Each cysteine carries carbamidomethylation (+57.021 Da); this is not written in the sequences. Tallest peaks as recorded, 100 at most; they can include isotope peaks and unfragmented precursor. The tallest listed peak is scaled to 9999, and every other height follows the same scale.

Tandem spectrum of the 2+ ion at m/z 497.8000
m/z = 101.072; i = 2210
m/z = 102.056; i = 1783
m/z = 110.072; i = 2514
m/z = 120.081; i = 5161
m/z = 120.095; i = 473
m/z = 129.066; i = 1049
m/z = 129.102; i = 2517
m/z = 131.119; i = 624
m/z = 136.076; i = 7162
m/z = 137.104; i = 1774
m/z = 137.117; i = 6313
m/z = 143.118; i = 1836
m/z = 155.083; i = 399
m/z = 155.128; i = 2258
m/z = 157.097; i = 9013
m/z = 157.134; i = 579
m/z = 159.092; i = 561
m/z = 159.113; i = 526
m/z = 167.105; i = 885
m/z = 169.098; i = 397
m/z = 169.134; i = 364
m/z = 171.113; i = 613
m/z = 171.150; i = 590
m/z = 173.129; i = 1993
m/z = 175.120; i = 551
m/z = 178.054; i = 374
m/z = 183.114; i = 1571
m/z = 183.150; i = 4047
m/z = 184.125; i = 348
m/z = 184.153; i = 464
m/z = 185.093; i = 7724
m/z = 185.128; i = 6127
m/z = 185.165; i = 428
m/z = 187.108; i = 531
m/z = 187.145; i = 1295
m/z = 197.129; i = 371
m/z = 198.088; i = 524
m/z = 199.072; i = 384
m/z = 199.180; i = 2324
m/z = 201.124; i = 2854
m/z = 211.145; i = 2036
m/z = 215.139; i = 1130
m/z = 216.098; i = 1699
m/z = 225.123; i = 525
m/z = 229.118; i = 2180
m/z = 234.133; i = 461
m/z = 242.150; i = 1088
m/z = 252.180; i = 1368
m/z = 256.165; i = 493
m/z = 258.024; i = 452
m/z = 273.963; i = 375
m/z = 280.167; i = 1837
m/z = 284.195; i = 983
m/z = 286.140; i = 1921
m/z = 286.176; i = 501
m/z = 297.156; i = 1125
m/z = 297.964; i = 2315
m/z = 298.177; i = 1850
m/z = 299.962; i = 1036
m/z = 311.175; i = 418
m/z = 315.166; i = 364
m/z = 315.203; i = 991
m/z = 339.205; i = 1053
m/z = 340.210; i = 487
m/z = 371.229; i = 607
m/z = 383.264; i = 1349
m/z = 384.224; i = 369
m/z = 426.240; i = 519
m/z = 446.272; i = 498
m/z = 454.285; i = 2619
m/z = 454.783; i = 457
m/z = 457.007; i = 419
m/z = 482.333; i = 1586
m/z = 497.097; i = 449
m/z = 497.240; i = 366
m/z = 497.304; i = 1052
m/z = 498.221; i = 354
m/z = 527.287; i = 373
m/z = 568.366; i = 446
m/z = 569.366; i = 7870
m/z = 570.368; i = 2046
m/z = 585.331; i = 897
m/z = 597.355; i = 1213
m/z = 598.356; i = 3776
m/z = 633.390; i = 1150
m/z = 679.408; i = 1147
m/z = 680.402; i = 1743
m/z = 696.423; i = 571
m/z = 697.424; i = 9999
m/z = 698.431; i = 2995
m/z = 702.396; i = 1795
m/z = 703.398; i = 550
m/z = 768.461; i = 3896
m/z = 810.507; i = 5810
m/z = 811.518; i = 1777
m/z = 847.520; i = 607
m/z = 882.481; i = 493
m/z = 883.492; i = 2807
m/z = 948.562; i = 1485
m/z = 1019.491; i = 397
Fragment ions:
* 697.424 = y6
* 157.097 = a2
* 569.366 = y5
* 185.093 = b2
* 185.128 = y1
* 810.507 = y7
* 698.431 = y6+i
* 454.285 = y8^2
* 101.072 = Imm-Q
* 570.368 = y5+i
* 298.177 = b3
* 280.167 = b3-H2O
* 811.518 = y7+i
* 680.402 = y6-NH3
* 482.333 = y4
* 383.264 = y3
* 679.408 = y6-H2O
* 297.156 = internal QSV-H2O
* 339.205 = internal PLQ
* 284.195 = y2
* 426.240 = b4
* 286.176 = internal SVV
* 340.210 = internal PLQ+i
* 454.783 = y8^2+i
* 315.166 = internal QSV
Best match: SPLQSVVVR(+10.01)
Estimated probability: 0.99
Precursor mass error: +0.8 ppm | Share of listed intensity explained: 42% | Bonds covered: 8 of 8 | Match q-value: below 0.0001 | From protein: Thyroid hormone receptor-associated protein 3 (THRAP3, Q9Y2W1) | Observed mass: 993.585 Da | Order taken from the database: none

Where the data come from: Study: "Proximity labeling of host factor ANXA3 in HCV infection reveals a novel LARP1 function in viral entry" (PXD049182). Sample conditions: organism: Homo sapiens; hepatitis C virus; strain: Huh7.5; material: cell lysate streptavidin pull-down; extract: biotinylated proteins, streptavidin enrichment, in-gel trypsin digest. Digestion enzyme: trypsin. The instrument was Q Exactive, and the fragmentation method was HCD.